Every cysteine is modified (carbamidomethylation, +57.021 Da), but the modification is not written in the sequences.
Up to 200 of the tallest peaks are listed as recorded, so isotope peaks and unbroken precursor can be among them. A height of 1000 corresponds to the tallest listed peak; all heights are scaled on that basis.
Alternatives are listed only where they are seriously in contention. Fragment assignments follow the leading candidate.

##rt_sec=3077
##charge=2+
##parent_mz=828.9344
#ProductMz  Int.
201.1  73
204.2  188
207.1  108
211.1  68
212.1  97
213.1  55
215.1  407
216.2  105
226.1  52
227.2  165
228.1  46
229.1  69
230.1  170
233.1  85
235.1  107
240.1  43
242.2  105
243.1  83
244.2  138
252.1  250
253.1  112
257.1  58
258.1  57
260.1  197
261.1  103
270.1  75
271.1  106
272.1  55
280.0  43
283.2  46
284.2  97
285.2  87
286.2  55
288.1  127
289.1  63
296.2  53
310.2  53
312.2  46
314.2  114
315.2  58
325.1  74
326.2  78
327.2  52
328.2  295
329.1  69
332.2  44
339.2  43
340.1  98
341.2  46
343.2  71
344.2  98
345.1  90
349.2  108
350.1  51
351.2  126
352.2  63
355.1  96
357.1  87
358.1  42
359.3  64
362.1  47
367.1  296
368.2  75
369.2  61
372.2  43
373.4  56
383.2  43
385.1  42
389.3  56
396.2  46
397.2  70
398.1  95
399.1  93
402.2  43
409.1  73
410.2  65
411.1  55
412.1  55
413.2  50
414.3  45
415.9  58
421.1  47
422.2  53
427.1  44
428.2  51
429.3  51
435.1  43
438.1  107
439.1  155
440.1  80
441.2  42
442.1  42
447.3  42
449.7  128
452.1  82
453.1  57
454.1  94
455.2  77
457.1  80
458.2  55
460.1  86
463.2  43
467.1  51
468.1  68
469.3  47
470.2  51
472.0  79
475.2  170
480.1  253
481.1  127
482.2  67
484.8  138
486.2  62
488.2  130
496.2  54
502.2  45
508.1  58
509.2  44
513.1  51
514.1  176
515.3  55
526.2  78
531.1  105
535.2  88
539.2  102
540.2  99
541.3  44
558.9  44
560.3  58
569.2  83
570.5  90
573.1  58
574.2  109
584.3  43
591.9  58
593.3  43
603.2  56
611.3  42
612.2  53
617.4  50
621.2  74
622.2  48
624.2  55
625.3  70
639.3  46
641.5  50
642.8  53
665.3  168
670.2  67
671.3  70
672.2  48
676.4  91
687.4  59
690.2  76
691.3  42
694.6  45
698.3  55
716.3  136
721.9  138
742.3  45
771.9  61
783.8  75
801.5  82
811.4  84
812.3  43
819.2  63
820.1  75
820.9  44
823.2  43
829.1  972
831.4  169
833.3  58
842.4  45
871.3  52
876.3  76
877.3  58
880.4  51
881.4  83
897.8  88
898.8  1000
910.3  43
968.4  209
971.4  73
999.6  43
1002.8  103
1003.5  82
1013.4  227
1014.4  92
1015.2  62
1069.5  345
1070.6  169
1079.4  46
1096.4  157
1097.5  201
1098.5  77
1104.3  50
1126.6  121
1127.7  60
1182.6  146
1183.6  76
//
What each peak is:
ion	m/z
y3+	373.4
y4+	460.1
y5+	574.2
y6+	687.4
y7+	801.5
y8+	898.8
y8++	449.7
y9+	1013.4
y10+	1126.6
b2+	288.1
b4+	531.1
y2-H2O+	242.2
b2-H2O+	270.1
b3-H2O+	398.1
b4-NH3+	514.1
b6-NH3+	742.3
y2+ or a2+	260.1
b4-NH3+ 13C	515.3
y9+ 13C	1014.4
y10+ 13C	1127.7
Ranking:
#1 WTQDLDPNLNSILK (almost certain)
Calculated monoisotopic mass: 1655.8519 Da; Bond coverage: 9 of 13; From protein: Melibiose/raffinose/stachyose-binding protein MelE (melE, O34335); Protein positions: 112-125; Protein's organism: Bacillus subtilis; Neutral mass: 1655.854 Da

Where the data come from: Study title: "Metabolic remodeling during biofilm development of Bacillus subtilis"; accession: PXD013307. Origin (species): Bacillus subtilis subsp. subtilis NCIB 3610 = ATCC 6051 = DSM 10. The sample: strain: NCIB 3610; material: pellicle biofilm cells; time: 28 h. The proteins had been digested by trypsin. The peptide ions were fragmented by HCD. Fragment tolerance: 0.5 m/z.